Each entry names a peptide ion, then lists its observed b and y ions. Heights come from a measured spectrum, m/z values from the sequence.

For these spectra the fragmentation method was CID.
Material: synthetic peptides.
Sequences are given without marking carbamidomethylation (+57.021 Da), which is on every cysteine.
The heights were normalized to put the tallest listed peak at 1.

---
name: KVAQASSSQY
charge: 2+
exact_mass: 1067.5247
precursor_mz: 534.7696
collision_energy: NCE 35
x: [182.081,228.171,293.171,299.208,310.140,380.203,397.172,427.266,444.233,484.204,498.303,571.236,585.336,642.273,672.367,759.400,770.332,841.369,887.458]
y: [0.40,0.12,0.15,0.29,0.06,0.14,0.15,0.52,1.00,0.35,0.60,0.34,0.40,0.26,0.20,0.23,0.31,0.14,0.82]
assignment: ["y1","b2","b6²⁺","b3","y2","b8²⁺","y3","b4","b9²⁺","y4","b5","y5","b6","y6","b7","b8","y7","y8","b9"]

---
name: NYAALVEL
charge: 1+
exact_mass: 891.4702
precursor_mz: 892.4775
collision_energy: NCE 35
x: [261.145,278.114,349.151,420.188,473.297,533.272,544.334,615.371,632.340,761.383,778.435]
y: [0.02,0.02,0.07,0.12,0.04,0.40,0.05,0.57,1.00,0.84,0.03]
assignment: ["y2","b2","b3","b4","y4","b5","y5","y6","b6","b7","y7"]

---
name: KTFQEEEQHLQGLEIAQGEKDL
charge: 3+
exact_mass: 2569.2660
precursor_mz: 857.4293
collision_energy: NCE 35
x: [375.224,377.218,446.706,501.759,504.266,558.301,561.288,579.265,634.320,635.807,650.841,689.346,699.836,707.383,728.347,760.384,763.362,775.912,784.889,839.942,849.410,873.468,892.405,904.463,905.952,941.471,968.984,1002.510,1005.500,1020.463,1034.011,1097.535,1098.532,1115.594,1157.522,1162.579,1171.069,1172.616,1220.093,1221.593,1270.606,1300.674,1398.665,1413.758,1550.817]
y: [0.12,0.03,0.07,0.04,0.03,0.01,0.21,0.43,0.08,0.32,0.03,0.19,0.36,0.08,0.28,0.50,0.10,0.22,0.42,0.57,0.36,0.19,0.33,0.10,0.57,0.56,0.07,0.28,0.60,0.24,0.26,0.06,1.00,0.10,0.21,0.14,0.37,0.53,0.04,0.81,0.11,0.21,0.03,0.08,0.01]
assignment: ["y3","b3","b7²⁺","y9²⁺","y4","y10²⁺","y5","b9²⁺","b5","b10²⁺","y12²⁺","y6","b11²⁺","y13²⁺","b12²⁺","y7","b6","y14²⁺","b13²⁺","y15²⁺","b14²⁺","y8","b7","y16²⁺","b15²⁺","b16²⁺","y17²⁺","y9","b17²⁺","b8","b18²⁺","y19²⁺","b19²⁺","y10","b9","b20²⁺","y20²⁺","y11","b21²⁺","y21²⁺","b10","y12","b11","y13","y14"]

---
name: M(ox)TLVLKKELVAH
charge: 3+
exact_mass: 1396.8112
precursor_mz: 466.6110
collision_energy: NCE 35
x: [156.077,227.114,249.090,326.182,348.706,351.715,362.174,412.753,415.762,439.266,461.243,480.283,518.829,536.825,568.309,574.327,575.371,586.360,621.878,625.895,696.404,702.422]
y: [0.14,0.04,0.10,0.07,0.10,0.03,0.04,0.04,0.07,0.62,1.00,0.03,0.32,0.04,0.23,0.04,0.46,0.07,0.13,0.14,0.04,0.01]
assignment: ["y1","y2","b2","y3","y6²⁺","b6²⁺","b3","y7²⁺","b7²⁺","y4","b4","b8²⁺","y9²⁺","b9²⁺","y5","b5","y10²⁺","b10²⁺","b11²⁺","y11²⁺","y6","b6"]

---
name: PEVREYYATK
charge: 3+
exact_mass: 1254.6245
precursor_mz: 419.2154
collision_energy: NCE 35
x: [147.113,227.103,241.634,248.160,306.161,319.198,326.171,387.687,465.738,469.224,482.272,504.743,515.272,555.267,579.793,611.315,645.324,774.367,937.441,1008.479]
y: [0.05,0.09,0.03,0.04,0.03,0.04,0.01,0.06,0.05,0.09,0.10,0.15,0.91,0.10,1.00,0.02,0.02,0.05,0.03,0.05]
assignment: ["y1","b2","y4²⁺","y2","b5²⁺","y3","b3","y6²⁺","y7²⁺","b7²⁺","b4","b8²⁺","y8²⁺","b9²⁺","y9²⁺","b5","y5","y6","b7","b8"]

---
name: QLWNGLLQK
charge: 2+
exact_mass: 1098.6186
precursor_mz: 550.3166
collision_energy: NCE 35
x: [242.150,275.171,388.255,428.229,429.745,486.287,501.340,542.272,558.361,672.404,712.378,825.462,858.483,953.520,971.567]
y: [0.04,0.04,0.07,0.04,0.10,0.04,0.07,1.00,0.13,0.13,0.03,0.01,0.13,0.04,0.01]
assignment: ["b2","y2","y3","b3","y7²⁺","y8²⁺","y4","b4","y5","y6","b6","b7","y7","b8","y8"]

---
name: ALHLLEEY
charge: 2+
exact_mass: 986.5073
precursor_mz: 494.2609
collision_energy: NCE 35
x: [182.081,185.128,311.124,322.187,403.724,435.271,440.166,458.742,548.355,553.250,666.334,677.398,803.393,806.441]
y: [0.46,0.01,0.09,0.04,0.17,0.05,0.06,0.02,0.17,0.02,0.03,0.39,0.02,1.00]
assignment: ["y1","b2","y2","b3","b7²⁺","b4","y3","y7²⁺","b5","y4","y5","b6","y6","b7"]

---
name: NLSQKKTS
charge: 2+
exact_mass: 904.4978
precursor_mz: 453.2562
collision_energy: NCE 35
x: [207.098,228.134,296.177,315.166,335.193,339.693,350.211,396.235,400.735,463.287,571.320,591.346,678.378,699.415,791.462]
y: [0.19,0.38,0.08,0.12,0.15,0.54,0.12,0.65,0.62,0.12,0.04,0.15,1.00,0.38,0.08]
assignment: ["y2","b2","y5²⁺","b3","y3","y6²⁺","b6²⁺","y7²⁺","b7²⁺","y4","b5","y5","y6","b6","y7"]

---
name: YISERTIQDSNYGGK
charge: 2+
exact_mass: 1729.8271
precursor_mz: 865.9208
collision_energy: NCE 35
x: [261.156,277.155,424.219,493.229,538.262,597.293,619.810,625.294,649.330,654.315,684.331,727.847,735.847,740.321,750.378,784.389,792.868,981.464,991.521,1082.511,1106.548,1193.580,1238.612,1307.623,1454.687,1470.686,1527.707,1584.729]
y: [0.06,0.01,0.14,0.01,0.05,0.01,0.12,0.69,0.07,0.01,0.03,0.19,0.03,0.22,0.09,0.03,0.02,0.06,0.27,0.08,1.00,0.11,0.04,0.22,0.06,0.22,0.12,0.09]
assignment: ["y3","b2","y4","b4","y5","b10²⁺","y11²⁺","y6","b5","b11²⁺","y12²⁺","y13²⁺","b12²⁺","y7","b6","y14²⁺","b14²⁺","y9","b8","y10","b9","b10","y11","b11","y13","b12","b13","b14"]

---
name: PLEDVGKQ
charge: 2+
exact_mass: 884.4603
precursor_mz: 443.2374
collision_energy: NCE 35
x: [147.076,211.144,275.171,332.193,340.187,370.203,431.261,455.214,546.288,554.282,611.304,675.331,739.398,788.415]
y: [0.27,0.35,0.04,0.20,0.16,0.18,0.57,0.43,0.27,0.31,0.10,1.00,0.61,0.12]
assignment: ["y1","b2","y2","y3","b3","b7²⁺","y4","b4","y5","b5","b6","y6","b7","y7"]